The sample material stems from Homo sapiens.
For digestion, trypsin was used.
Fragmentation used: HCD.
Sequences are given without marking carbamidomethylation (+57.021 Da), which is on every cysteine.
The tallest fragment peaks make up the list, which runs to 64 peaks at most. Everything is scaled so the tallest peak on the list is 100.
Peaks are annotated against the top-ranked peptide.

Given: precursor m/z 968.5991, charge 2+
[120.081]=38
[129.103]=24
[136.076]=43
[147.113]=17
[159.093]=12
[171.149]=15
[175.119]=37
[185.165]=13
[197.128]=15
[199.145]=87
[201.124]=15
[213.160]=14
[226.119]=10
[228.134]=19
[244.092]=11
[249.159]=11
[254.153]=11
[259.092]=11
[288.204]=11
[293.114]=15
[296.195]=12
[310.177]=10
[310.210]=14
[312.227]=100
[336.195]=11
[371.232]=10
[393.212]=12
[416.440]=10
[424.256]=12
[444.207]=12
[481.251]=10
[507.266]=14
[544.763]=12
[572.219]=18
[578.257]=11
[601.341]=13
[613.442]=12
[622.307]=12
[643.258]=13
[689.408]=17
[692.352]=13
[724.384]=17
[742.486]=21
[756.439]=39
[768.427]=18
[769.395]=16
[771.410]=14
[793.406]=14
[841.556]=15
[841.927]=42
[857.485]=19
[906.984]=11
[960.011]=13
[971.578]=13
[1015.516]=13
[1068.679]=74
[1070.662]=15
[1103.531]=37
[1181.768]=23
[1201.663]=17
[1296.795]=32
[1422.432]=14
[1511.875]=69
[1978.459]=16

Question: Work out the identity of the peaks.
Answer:
ion	m/z
y1	175.119
y2	288.204
y5	613.442
y6	742.486
y7	841.556
y9	1068.679
y10	1181.768
y11	1296.795
y13	1511.875
y13^2	756.439
b2	199.145
b3	312.227
a2	171.149
int(ISQD)	444.207

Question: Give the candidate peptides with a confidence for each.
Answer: VVIISQDLVQVEVLLLR
How sure: secure